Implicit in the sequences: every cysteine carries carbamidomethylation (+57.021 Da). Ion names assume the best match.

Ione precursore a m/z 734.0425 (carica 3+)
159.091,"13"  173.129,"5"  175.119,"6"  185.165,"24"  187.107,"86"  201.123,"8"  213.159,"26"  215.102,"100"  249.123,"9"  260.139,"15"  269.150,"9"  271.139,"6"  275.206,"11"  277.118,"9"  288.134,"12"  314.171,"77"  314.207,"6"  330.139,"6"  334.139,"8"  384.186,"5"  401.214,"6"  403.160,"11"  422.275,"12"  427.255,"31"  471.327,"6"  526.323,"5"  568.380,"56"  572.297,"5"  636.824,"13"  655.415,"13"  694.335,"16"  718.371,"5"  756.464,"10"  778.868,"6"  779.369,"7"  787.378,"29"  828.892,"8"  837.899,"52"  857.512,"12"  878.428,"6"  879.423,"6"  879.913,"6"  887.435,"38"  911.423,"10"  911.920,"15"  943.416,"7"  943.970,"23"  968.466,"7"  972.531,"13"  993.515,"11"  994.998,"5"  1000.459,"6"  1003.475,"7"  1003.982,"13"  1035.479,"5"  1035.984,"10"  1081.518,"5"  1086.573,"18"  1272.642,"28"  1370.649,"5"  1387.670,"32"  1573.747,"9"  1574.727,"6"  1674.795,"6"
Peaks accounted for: 275.21 [y2]; 471.33 [y4]; 568.38 [y5]; 655.42 [y6]; 756.46 [y7]; 857.51 [y8]; 972.53 [y9]; 1086.57 [y10]; 1272.64 [y12]; 636.82 [y12++]; 1387.67 [y13]; 694.34 [y13++]; 1573.75 [y14]; 787.38 [y14++]; 1674.80 [y15]; 837.90 [y15++]; 887.44 [y16++]; 943.97 [y17++]; 993.52 [y18++]; 215.10 [b2]; 314.17 [b3]; 427.26 [b4]; 526.32 [b5]; 1370.65 [y13-NH3]; 778.87 [y14-NH3++]; 828.89 [y15-H2O++]; 878.43 [y16-H2O++]; 187.11 [a2]; 173.13 [internal VT-CO]; 185.17 [internal VL-CO]; 201.12 [internal VT]; 213.16 [internal VL]; 260.14 [internal TW-CO]; 288.13 [internal TW]; 314.21 [internal LVT]; 403.16 [internal TWD]; 422.28 [internal PPVK]; 159.09 [Imm-W]; 779.37 [y14-NH3++ isotope]
Leading candidate: DVVLVTWDGENDTTSPPVKK [high]
Formula: C97H154N24O34
Bonds covered: 15 of 19
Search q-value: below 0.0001
From protein: Regucalcin (100113493, A0A7M7R298)
Location: 77-96
Organism: Nasonia vitripennis
Observed mass: 2199.106 Da
Residues the ladder does not order: D1-V2, G9-E10, P17-V18

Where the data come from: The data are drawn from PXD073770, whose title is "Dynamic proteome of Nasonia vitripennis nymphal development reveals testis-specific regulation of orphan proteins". Sample species: Nasonia vitripennis. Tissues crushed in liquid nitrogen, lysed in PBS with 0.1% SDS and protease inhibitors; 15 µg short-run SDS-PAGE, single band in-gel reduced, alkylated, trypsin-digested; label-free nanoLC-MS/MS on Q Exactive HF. The peptides result from digestion with trypsin. MS used: Q Exactive HF.